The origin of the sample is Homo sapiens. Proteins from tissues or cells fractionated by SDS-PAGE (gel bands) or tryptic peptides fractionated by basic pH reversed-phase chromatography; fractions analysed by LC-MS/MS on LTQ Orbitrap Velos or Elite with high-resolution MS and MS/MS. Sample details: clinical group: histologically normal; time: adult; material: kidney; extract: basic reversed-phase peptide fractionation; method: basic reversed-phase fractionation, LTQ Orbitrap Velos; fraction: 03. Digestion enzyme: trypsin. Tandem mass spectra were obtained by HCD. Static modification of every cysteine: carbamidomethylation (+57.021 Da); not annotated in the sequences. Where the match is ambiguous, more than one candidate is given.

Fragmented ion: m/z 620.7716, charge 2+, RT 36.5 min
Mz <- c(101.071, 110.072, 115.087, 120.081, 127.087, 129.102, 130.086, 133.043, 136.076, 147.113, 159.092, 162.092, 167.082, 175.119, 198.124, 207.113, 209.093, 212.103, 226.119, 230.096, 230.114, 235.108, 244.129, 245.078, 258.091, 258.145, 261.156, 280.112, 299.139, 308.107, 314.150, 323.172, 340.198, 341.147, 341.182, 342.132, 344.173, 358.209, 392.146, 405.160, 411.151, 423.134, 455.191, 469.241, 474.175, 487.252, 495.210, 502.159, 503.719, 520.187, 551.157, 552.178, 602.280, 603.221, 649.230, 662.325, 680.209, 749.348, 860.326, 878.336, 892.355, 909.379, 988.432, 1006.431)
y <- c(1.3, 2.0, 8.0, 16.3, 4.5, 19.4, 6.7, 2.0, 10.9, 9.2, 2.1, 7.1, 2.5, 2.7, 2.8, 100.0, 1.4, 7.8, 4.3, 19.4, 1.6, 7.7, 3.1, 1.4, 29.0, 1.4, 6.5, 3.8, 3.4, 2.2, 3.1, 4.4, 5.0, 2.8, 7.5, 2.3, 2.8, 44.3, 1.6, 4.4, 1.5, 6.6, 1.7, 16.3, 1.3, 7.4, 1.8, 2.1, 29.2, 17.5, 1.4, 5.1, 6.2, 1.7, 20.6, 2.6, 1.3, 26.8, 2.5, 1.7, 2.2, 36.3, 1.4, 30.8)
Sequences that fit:
1) SFPCFDEPNK	high, 99%
Modified residues: only the fixed ones
Calculated mass: 1239.5230 Da
Precursor error: +4.5 ppm
Explained intensity: 86%
Source protein: Glutamyl aminopeptidase (ENPEP, Q07075)
Residues the ladder does not order: S1-F2
Annotation:
ion	m/z
y1	147.113
y2	261.156
y3	358.209
y4	487.252
y5	602.280
y6	749.348
y7	909.379
y7^2	455.191
y8	1006.431
y8^2	503.719
b2	235.108
y1-H2O	129.102
y1-NH3	130.086
y2-NH3	244.129
y3-H2O	340.198
y3-NH3	341.182
y4-H2O	469.241
y7-NH3	892.355
y8-NH3^2	495.210
b3-H2O	314.150
a2	207.113
int(PN)	212.103
int(PC-CO)	230.096
int(DE)	245.078
int(PC)	258.091
int(CF-CO)	280.112
int(CF)	308.107
int(EPN)	341.147
int(DEP)	342.132
int(FDE)	392.146
int(FPC)	405.160
int(CFD)	423.134
int(PCFD)	520.187
int(CFDE)	552.178
int(PCFDE)	649.230
immonium F	120.081
immonium C(cam)	133.043